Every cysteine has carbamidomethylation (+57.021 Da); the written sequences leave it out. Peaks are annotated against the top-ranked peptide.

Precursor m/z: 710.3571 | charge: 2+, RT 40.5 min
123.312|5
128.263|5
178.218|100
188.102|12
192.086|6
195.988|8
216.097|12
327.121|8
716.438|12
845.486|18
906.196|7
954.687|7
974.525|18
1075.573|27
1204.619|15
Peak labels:
| m/z | ion |
|---|---|
| 716.438 | y5 |
| 845.486 | y6 |
| 974.525 | y7 |
| 1075.573 | y8 |
| 1204.619 | y9 |
| 216.097 | b2 |
| 188.102 | a2 |
Match: NTETEESLVK[GG]R
ID confidence: 99%
Next best: none found
Chemical formula: C57H98N18O24; Monoisotopic mass: 1418.7001 Da; Error: -0.3 ppm; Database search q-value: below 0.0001; Protein's organism: Homo sapiens; Residues whose order the peaks leave open: N1-T2, S7-R11

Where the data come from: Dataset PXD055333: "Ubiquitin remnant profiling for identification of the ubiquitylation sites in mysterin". The origin of the sample is Homo sapiens. Conditions of this sample: strain: HEK293T; material: cells; genotype: mysterin RING finger mutant (H4014N) overexpression; extract: K-ε-GG ubiquitin remnant peptide enrichment. The protease here was trypsin. Setup: Orbitrap Fusion Lumos, HCD.